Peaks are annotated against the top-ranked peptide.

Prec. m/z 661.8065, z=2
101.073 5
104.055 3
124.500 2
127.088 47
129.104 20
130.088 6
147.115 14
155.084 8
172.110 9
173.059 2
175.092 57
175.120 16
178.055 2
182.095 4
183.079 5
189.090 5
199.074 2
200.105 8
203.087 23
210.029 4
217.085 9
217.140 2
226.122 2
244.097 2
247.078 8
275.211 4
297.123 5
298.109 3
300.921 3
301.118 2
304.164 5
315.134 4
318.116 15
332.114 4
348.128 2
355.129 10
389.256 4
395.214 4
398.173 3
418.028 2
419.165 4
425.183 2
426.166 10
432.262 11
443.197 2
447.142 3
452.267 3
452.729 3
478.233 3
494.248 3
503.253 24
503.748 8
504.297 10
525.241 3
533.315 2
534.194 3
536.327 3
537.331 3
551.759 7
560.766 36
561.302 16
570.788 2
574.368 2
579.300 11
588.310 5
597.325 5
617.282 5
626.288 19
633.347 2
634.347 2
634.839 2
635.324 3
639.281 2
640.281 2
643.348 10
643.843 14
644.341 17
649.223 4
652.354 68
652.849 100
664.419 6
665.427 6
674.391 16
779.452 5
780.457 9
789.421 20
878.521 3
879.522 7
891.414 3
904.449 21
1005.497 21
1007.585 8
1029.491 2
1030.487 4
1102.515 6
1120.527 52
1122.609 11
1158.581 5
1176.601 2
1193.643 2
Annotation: 104.055 -> immonium M; 175.092 -> a2; 175.120 -> y1; 189.090 -> internal DT-28; 199.074 -> internal DT-18; 203.087 -> b2; 217.085 -> internal DT; 247.078 -> internal MD; 304.164 -> y2; 318.116 -> b3; 332.114 -> internal DTN[+0.9840]; 348.128 -> internal MDT; 395.214 -> y6^2+; 419.165 -> b4; 432.262 -> y3; 447.142 -> internal DTN[+0.9840]D; 452.729 -> y7^2+; 494.248 -> y8-18^2+; 503.253 -> y8^2+; 534.194 -> b5; 551.759 -> y9-18^2+; 560.766 -> y9^2+; 561.302 -> y4; 617.282 -> y10-18^2+; 626.288 -> y10^2+; 649.223 -> b6; 674.391 -> y5; 789.421 -> y6; 904.449 -> y7; 1005.497 -> y8; 1102.515 -> y9-18; 1120.527 -> y9
Top hit: AMDTN[+0.9840]DIEKER
ID confidence: very strong
Alternative assignments: none in contention
Modified residues: deamidation on N5
Formula: C52H87N15O23S
Monoisotopic mass: 1321.5820 Da
Precursor mass error: +12.4 ppm
Intensity explained: 44%
Cleavages seen: 10 of 10

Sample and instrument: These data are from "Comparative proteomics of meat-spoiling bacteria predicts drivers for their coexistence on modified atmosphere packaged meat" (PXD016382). The sample: material: bacterial cells; medium: meat simulation medium; time: exponential growth phase. Digestion protease: trypsin. Acquisition: HCD on Q Exactive HF-X.